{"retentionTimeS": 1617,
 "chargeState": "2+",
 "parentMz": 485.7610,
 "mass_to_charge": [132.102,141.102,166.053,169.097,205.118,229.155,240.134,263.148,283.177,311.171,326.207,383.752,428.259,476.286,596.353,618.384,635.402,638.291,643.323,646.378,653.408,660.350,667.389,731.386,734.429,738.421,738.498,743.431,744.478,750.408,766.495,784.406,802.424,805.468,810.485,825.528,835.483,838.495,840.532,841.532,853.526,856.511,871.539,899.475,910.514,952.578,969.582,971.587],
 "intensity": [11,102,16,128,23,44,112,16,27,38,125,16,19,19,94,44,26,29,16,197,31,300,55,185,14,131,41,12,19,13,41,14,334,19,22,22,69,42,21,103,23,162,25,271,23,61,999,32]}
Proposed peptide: APAAPRLQM(ox)
How sure: almost certain, 99%
Runners-up: none found
PTMs: oxidation on M9 | Elemental formula: C41H71N13O12S | Backbone bonds with an ion: 5 of 8 | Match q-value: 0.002 | Protein match: Transient receptor potential cation channel subfamily M member 2 (TRPM2, O94759) | Residues: 550-558 | Taxon: Homo sapiens | Measured neutral mass: 969.507 Da
Fragment ions:
ion	m/z
a2	141.102
y1	166.053
b2	169.097
b3	240.134
a4	283.177
b4	311.171
y5-CH4SO	596.353
y5-NH3	643.323
y5	660.350
y6-CH4SO	667.389
y6	731.386
y7-CH4SO	738.421
y7	802.424
b8	805.468
y8-CH4SO	835.483
y8	899.475

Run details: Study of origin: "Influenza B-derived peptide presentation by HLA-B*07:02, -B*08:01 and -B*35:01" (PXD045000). The sample was prepared from Homo sapiens. Conditions of this sample: strain: C1R.B*07:02; material: B-lymphoblastoid cells; genotype: transfected with HLA-B*07:02; treatment: uninfected; extract: HLA class I peptides immunopurified with W6/32 antibody; fraction: pool 4. The peptides were not produced by a protease digestion step. Instrument | Q Exactive.